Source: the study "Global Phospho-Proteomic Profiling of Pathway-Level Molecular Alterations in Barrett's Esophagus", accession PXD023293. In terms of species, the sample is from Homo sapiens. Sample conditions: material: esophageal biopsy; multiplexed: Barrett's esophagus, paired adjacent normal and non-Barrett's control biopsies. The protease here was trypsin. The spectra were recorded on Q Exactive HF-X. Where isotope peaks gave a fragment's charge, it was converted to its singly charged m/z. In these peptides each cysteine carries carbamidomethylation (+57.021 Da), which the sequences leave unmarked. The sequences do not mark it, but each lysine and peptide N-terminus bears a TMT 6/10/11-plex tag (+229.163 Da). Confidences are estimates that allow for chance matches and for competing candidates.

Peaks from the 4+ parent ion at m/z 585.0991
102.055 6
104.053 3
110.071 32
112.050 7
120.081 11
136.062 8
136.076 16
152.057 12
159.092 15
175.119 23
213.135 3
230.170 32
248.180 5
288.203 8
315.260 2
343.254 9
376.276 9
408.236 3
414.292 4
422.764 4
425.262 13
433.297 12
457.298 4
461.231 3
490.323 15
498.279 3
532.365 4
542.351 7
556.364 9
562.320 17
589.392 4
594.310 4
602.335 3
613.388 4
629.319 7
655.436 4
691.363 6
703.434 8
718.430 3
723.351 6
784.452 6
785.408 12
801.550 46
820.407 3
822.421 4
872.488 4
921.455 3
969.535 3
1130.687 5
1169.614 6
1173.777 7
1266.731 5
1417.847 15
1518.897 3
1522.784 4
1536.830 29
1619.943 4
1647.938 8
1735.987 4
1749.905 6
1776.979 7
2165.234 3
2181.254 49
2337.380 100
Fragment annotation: y1 +R at 175.119 | y5 at 801.550 | b3 +SNY at 594.310 | b4 +E at 723.351 | b5 +V at 822.421 | b9 at 1536.830 | precursor at 2337.380 | immonium E at 102.055 | immonium Y at 136.076 | intact tag at 230.170
Putative IDs:
1) SNYEVLEKDVGLKR (prob. 90%)
Mods: only the fixed ones | Molecular formula: C96[13C]12H180N23[15N]3O30 | Monoisotopic mass: 2336.3672 Da | Source protein: Focal adhesion kinase 1 (PTK2, Q05397) | Position in protein: 192-205 | Taxon: Homo sapiens | Order not shown by the fragments: S1-Y3, L6-D9, V10-K13